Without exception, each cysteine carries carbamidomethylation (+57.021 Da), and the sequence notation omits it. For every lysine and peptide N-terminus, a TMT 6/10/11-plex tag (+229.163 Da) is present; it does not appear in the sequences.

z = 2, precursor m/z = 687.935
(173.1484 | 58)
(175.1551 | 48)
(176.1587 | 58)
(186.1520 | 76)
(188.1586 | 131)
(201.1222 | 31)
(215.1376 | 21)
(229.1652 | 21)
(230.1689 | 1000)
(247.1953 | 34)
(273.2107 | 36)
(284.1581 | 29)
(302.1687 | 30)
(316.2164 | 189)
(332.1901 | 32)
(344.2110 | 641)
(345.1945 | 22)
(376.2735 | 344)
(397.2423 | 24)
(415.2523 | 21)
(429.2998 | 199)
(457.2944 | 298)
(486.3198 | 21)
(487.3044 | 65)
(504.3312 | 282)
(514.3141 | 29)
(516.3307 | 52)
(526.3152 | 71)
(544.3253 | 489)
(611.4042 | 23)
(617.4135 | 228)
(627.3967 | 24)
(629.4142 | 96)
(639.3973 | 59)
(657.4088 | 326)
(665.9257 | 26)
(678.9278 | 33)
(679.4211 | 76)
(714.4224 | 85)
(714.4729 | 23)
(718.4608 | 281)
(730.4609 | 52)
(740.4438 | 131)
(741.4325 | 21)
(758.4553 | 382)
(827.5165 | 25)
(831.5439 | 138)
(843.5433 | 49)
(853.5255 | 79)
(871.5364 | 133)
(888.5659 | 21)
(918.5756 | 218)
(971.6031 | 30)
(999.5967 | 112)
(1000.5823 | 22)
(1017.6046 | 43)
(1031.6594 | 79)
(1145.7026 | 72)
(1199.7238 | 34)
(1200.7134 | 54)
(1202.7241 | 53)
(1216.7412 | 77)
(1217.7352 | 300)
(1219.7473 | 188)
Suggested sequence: NLSLTLQK
Reliability: firm
Next best: none close
Chemical formula: C56[13C]8H113N13[15N]2O17; Share of listed intensity explained: 79%
Peak assignments:
* 201.1222 = internal-LS
* 215.1376 = internal-LT
* 230.1689 = tag ion
* 284.1581 = internal-SLT-H2O
* 302.1687 = internal-SLT
* 316.2164 = a1+
* 344.2110 = b1+
* 376.2735 = y1+
* 415.2523 = internal-LSLT
* 429.2998 = a2+
* 457.2944 = b2+
* 486.3198 = y2-H2O+
* 487.3044 = y2-NH3+
* 504.3312 = y2+
* 516.3307 = y7++
* 526.3152 = b3-H2O+
* 544.3253 = b3+
* 617.4135 = y3+
* 629.4142 = a4+
* 639.3973 = b4-H2O+
* 657.4088 = b4+
* 678.9278 = precursor-H2O++
* 679.4211 = precursor-NH3++
* 718.4608 = y4+
* 730.4609 = a5+
* 740.4438 = b5-H2O+
* 741.4325 = b5-NH3+
* 758.4553 = b5+
* 831.5439 = y5+
* 843.5433 = a6+
* 853.5255 = b6-H2O+
* 871.5364 = b6+
* 918.5756 = y6+
* 971.6031 = a7+
* 999.5967 = b7+
* 1031.6594 = y7+

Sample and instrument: The sample was digested using trypsin. Fragmented using HCD.